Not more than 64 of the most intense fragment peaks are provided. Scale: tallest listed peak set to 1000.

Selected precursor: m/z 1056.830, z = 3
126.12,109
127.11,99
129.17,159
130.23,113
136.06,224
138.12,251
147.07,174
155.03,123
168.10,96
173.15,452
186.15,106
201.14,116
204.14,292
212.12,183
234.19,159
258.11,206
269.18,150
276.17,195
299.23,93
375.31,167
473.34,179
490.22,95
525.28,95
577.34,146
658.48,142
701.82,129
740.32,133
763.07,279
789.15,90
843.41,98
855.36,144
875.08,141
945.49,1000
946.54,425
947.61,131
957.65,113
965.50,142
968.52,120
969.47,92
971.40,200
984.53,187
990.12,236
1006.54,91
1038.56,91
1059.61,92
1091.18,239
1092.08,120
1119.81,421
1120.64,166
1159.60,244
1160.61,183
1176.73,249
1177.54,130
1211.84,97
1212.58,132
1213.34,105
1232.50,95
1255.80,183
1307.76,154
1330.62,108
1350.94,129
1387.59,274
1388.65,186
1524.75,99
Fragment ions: y1 at 147.07; y2 at 276.17; y3 at 375.31; y4 at 490.22; y5 at 577.34; y6 at 740.32; y7 at 843.41; y8 at 1006.54; y11 at 1330.62; y12 at 1387.59; y13 at 1524.75; y13^2 at 763.07; y16^2 at 957.65; y19^2 at 1091.18; y20^2 at 1119.81; y21^2 at 1176.73; y22^2 at 1212.58; y23^2 at 1255.80; y25^2 at 1350.94; b2 at 201.14; b3 at 258.11; b20^2 at 968.52; y1-H2O at 129.17; a2 at 173.15; b11-NH3 or y27^3 at 971.40; imm Y at 136.06; y12 iso1 at 1388.65
ID: SLGPNSCSANGPGLYLIHGPNLYCYSDVEK
Estimated probability: 99%
Could also be: none
Modified residues: none | Molecular formula: C139H210N36O45S2 | Theoretical neutral mass: 3167.4692 Da | Share of listed intensity explained: 44% | Bonds covered: 21 of 29 | Observed mass: 3167.468 Da | Residues whose order the peaks leave open: S1-L2, P4-N5, S6-C7, P12-L14, Y15-I17, N21-L22

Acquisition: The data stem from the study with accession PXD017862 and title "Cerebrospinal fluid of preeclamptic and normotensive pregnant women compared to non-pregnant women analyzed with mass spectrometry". Taxonomy: Homo sapiens. CSF (1 mL) taken before anesthetic administration, centrifuged within one hour, stored at -80 °C; label-free LC-MS/MS on an Orbitrap Fusion Lumos. Sample details: material: cerebrospinal fluid. Digestion enzyme: trypsin. Peptides were fragmented with HCD and the spectra were recorded on Orbitrap Fusion Lumos. Fragment tolerance: 0.5 m/z.